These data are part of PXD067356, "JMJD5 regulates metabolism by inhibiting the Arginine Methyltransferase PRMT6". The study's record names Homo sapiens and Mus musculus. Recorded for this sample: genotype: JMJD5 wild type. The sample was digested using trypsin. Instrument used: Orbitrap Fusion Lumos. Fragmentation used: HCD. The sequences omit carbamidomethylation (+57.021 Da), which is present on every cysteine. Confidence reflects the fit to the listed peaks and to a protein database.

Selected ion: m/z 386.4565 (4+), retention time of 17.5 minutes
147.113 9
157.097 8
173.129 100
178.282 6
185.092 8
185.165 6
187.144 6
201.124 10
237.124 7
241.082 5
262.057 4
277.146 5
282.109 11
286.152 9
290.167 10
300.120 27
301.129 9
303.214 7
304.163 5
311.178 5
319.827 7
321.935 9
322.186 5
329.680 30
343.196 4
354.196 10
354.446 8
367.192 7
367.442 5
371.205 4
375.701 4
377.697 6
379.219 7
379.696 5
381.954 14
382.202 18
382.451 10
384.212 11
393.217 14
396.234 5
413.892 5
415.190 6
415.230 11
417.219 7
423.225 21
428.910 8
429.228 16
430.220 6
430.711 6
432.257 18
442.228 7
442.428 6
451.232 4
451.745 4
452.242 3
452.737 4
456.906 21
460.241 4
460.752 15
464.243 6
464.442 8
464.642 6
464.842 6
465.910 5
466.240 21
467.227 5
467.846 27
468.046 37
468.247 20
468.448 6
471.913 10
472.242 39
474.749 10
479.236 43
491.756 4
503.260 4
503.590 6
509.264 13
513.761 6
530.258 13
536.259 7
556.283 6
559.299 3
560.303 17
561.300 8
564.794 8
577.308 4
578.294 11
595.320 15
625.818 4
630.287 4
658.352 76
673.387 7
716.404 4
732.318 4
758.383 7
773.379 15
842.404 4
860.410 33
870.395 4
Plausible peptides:
1) EERRITYYREK - 99%
Molecular formula: C67H107N21O21
Monoisotopic mass: 1541.7950 Da
Precursor error: +1.2 ppm
Explained intensity: 25%
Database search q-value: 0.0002
From protein: Eukaryotic translation initiation factor 3 subunit A (EIF3A, Q14152)
Observed mass: 1541.797 Da
Explained peaks: y1 = 147.113, b2-H2O = 241.082, b4-H2O++ = 277.146, b4++ = 286.152, y9++++ = 321.935, y9++++ isotope = 322.186, y10++++ = 354.196, y10++++ isotope = 354.446, y5++ = 379.696, precursor-H2O++++ = 381.954, precursor-NH3++++ = 382.202, precursor-NH3++++ isotope = 382.451, b6-H2O++ = 384.212, b6++ = 393.217, b3 = 415.190, y3-NH3 = 415.230, b9+++ = 423.225, y9+++ = 428.910, y6++ = 430.220, y3 = 432.257, b10+++ = 466.240, b7++ = 474.749, b8++ = 556.283, y4-H2O = 577.308, y4-NH3 = 578.294, y4 = 595.320, b9-NH3++ = 625.818, y5 = 758.383, y6-NH3 = 842.404
Looks chimeric with: SIPSDPEERK/3 at m/z 386.53, with b2 = 201.124, y2 = 303.214, y4 = 561.300, y5 = 658.352, y6 = 773.379, y7 = 860.410